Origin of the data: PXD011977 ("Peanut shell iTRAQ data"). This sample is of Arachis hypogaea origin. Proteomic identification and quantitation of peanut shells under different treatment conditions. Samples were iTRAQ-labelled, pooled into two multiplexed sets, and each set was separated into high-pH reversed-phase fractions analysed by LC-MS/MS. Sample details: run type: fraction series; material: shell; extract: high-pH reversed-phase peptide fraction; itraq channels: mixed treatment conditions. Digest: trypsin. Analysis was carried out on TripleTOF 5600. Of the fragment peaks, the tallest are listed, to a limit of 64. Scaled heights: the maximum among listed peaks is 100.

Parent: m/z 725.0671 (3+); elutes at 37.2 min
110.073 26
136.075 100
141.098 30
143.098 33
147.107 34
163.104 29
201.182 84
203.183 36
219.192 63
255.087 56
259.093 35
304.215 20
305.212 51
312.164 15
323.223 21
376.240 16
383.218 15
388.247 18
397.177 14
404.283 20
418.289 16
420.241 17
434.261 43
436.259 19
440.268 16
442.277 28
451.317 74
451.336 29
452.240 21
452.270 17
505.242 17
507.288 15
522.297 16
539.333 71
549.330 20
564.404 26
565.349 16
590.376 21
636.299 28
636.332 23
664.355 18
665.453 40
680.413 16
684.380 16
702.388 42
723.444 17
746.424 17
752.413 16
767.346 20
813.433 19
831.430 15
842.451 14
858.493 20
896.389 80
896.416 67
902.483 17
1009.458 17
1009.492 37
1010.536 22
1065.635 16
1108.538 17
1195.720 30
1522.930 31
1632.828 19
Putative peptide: (itraq8)-ESDMEIVEGTITLK(itraq8), probability 99%
Theoretical neutral mass: 2172.1809 Da | Precursor error: -0.7 ppm | Backbone bonds with an ion: 8 of 13 | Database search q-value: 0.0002 | Protein match: 2-alkenal reductase (NADP(+)-dependent) (Ahy_B09g095472, A0A444XES3) | Species: Arachis hypogaea | Neutral mass: 2172.179 Da
Peak labels:
y1: 451.32
y2: 564.40
y3: 665.45
y7: 1065.64
b1: 434.26
b4: 767.35
b5: 896.39
b6: 1009.49
b7: 1108.54
intact tag: 305.21